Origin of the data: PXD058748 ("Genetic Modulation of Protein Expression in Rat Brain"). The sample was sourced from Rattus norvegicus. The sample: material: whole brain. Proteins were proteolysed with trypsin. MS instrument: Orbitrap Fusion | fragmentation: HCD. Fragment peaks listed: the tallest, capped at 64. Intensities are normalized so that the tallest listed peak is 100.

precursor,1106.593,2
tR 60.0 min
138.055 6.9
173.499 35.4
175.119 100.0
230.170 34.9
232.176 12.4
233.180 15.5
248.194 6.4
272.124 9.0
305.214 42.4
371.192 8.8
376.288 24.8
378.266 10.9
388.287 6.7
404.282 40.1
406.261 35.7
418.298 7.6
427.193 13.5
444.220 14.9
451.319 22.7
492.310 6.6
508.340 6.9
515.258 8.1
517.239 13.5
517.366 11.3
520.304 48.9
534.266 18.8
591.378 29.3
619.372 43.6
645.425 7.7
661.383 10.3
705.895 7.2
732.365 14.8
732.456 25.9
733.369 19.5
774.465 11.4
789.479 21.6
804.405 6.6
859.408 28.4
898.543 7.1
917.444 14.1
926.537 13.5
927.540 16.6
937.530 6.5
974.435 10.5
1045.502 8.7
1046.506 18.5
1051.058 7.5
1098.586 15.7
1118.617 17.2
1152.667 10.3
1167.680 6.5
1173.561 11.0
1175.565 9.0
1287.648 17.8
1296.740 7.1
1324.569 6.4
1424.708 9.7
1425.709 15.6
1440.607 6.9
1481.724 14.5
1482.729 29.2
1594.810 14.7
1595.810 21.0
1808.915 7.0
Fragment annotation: 175.119 (y1), 534.266 (y4), 732.365 (y6), 917.444 (y9), 1045.502 (y10), 1173.561 (y11), 406.261 (b1), 520.304 (b2), 619.372 (b3), 732.456 (b4), 789.479 (b5), 926.537 (b6), 1167.680 (b8), 517.239 (y4-NH3), 378.266 (a1), 492.310 (a2), 591.378 (a3), 898.543 (a6), 305.214 (intact tag)
Likeliest peptide: (tmtpro)-TNVLGHLQQGGAPTPFDR (secure, 99%)
Cleavages seen: 12 of 17
Protein's organism: Rattus norvegicus